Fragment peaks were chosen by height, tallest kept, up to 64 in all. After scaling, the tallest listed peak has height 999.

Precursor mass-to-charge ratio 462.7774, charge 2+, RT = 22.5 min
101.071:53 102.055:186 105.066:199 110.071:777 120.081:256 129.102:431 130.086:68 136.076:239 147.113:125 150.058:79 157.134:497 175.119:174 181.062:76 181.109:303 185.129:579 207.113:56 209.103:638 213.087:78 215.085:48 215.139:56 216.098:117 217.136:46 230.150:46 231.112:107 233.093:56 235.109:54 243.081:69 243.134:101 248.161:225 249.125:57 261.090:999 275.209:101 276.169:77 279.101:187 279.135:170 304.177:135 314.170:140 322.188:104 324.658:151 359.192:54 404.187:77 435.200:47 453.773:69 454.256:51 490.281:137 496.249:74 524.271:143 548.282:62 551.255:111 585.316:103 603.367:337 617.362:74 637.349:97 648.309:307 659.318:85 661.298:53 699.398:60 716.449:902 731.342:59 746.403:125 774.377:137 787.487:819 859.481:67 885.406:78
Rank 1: HAIIAMIR
Match probability: 99%
Next best: none
Molecular formula: C41H73N13O9S
Calculated mass: 923.5375 Da
Precursor mass error: +3.0 ppm
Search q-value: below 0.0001
From protein: Sodium/hydrogen exchanger (Celly_2276, F0RGA5)
Protein positions: 440-447
Protein's organism: Cellulophaga lytica
Stretches of unproven order: A5-M6
Annotation:
  110.07 Imm-H
  175.12 y1
  181.11 a2
  209.10 b2
  304.18 b3-H2O
  322.19 b3
  453.77 p-H2O++
  490.28 y4
  603.37 y5
  637.35 b6
  716.45 y6
  787.49 y7

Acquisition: Organisms in this study: Cellulophaga lytica and Pseudosulfitobacter pseudonitzschiae. Sample details: material: cells from agar colonies; medium: RMAR agar (1.2% agar). Digestion of the proteins employed trypsin. Note that the data were acquired on Orbitrap Exploris 480 with HCD fragmentation.